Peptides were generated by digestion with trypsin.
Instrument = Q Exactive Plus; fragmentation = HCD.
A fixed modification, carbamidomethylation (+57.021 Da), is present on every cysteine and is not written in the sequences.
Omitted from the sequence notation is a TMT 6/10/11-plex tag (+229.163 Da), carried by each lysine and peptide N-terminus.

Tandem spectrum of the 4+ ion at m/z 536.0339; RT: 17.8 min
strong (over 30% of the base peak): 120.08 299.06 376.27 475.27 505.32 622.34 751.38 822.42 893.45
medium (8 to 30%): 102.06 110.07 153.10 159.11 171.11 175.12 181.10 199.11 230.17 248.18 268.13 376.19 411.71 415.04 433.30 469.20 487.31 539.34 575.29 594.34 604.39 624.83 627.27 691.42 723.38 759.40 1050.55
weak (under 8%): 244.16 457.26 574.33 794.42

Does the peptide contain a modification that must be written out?
The answer is no.

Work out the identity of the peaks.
{"y(2)": 505.32, "b(5)": 751.38, "y(1)": 376.27, "b(7)": 893.45, "b(6)": 822.42, "b(3)": 475.27, "immonium F": 120.08, "b(4)": 622.34, "immonium E": 102.06, "cleaved tag": 230.17, "y(4)": 691.42, "y(3)": 604.39, "internal PT-CO": 171.11, "a(5)": 723.38, "y(2)-H2O": 487.31, "internal PT-H2O": 181.10, "y(11)^2+": 624.83, "y(9)": 1050.55, "a(4)": 594.34, "internal PT": 199.11, "y(2)-H2O^2+": 244.16, "b(3)-H2O": 457.26, "a(6)": 794.42}

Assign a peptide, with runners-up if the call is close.
GTSFEAAPTSGGSASVEK, 99%